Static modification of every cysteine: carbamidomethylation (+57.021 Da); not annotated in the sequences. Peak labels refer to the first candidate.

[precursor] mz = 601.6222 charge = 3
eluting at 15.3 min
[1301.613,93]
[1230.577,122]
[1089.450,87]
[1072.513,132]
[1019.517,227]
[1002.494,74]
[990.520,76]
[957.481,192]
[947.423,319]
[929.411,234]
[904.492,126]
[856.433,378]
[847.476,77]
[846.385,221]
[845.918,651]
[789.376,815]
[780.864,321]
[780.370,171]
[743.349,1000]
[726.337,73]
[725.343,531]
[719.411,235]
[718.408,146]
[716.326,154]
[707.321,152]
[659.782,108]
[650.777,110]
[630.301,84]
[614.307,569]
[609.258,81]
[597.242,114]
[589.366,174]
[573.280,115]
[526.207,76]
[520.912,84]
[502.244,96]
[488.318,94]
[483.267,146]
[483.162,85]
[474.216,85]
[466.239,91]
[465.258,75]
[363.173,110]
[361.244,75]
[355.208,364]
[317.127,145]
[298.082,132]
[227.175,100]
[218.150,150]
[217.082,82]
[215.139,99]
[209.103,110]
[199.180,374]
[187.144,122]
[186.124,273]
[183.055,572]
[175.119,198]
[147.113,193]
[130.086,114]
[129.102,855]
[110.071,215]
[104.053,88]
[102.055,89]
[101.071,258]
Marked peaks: {"147.113": "y(1) +K", "218.150": "y(2) +A", "355.208": "y(3) +H", "483.267": "y(4) +Q", "614.307": "y(5) +M", "743.349": "y(6) +E", "856.433": "y(7) +L", "957.481": "y(8) +T", "1072.513": "y(9) +D", "1230.577": "y(11) +GT", "1301.613": "y(12) +A", "780.864": "y(14)++ +MQ", "520.912": "y(14)+++", "186.124": "b(2) +GK", "502.244": "b(5) +GMQ", "573.280": "b(6) +A", "630.301": "b(7) +G", "947.423": "b(10) +TDT", "474.216": "b(10)++", "129.102": "y(1)-H2O", "130.086": "y(1)-NH3", "465.258": "y(4)-H2O", "466.239": "y(4)-NH3", "725.343": "y(6)-H2O", "363.173": "y(6)-H2O++", "929.411": "b(10)-H2O", "187.144": "int. TL-CO", "209.103": "int. HA", "215.139": "int. TL", "217.082": "int. TD", "317.127": "int. GMQ", "526.207": "int. EMQH", "101.071": "imm. Q", "102.055": "imm. E", "104.053": "imm. M", "110.071": "imm. H"}
Putative IDs:
1. GKGMQAGTDTLEMQHAK (confident, 99%)
Elemental formula: C73H123N23O26S2
Theoretical neutral mass: 1801.8451 Da
Backbone bonds with an ion: 14 of 16
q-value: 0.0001
Protein: Nebulette (NEBL, O76041)
Position in protein: 459-475
Organism: Homo sapiens
Measured neutral mass: 1801.845 Da
Residues the ladder does not order: G1-K2, M4-Q5

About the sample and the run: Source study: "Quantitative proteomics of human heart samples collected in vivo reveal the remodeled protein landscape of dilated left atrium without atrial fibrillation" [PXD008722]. Sample: Homo sapiens. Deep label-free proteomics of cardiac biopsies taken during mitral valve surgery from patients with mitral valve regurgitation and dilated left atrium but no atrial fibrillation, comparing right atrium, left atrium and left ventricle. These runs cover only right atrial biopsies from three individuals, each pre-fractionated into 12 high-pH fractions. Sample details: material: right atrium biopsy; clinical group: mitral valve regurgitation; fraction: 10. Protease for the digest: trypsin. Spectra from Q Exactive, fragmentation method HCD.